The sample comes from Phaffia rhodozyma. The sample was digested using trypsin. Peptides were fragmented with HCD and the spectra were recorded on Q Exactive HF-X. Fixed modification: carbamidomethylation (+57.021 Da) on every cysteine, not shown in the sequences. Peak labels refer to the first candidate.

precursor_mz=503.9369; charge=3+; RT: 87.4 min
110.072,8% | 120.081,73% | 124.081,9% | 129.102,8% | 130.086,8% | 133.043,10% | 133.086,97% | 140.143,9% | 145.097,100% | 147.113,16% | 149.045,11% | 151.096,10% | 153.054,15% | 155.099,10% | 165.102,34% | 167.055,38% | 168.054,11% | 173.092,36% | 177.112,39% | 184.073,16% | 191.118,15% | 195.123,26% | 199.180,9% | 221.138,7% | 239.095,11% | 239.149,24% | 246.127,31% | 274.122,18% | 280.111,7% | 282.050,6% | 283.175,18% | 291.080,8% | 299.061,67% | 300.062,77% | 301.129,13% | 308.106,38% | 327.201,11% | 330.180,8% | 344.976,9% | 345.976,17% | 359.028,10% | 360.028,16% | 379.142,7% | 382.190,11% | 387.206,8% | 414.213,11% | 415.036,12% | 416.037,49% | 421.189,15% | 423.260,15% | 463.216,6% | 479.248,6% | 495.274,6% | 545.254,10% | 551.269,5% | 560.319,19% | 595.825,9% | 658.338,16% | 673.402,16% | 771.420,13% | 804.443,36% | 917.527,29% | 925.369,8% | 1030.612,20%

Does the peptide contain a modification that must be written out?
None to report.

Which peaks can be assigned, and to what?
110.072	imm(H)
120.081	imm(F)
129.102	y1-H2O
130.086	y1-NH3
133.043	imm(C(cam))
145.097	a2
147.113	y1
173.092	b2
379.142	int. AFC
382.190	int. MLH
387.206	int. CLI
414.213	int. LHY
421.189	int. FCL
423.260	y3
495.274	int. IMLH
545.254	int. MLHY
560.319	y4
595.825	y9²⁺
673.402	y5
804.443	y6
917.527	y7
1030.612	y8

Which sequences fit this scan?
- TAFCLIMLHYIK, 99%

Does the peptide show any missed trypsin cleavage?
No site was missed.

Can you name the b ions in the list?
b2.

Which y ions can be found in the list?
y1, y3, y4, y5, y6, y7, y8 and y9.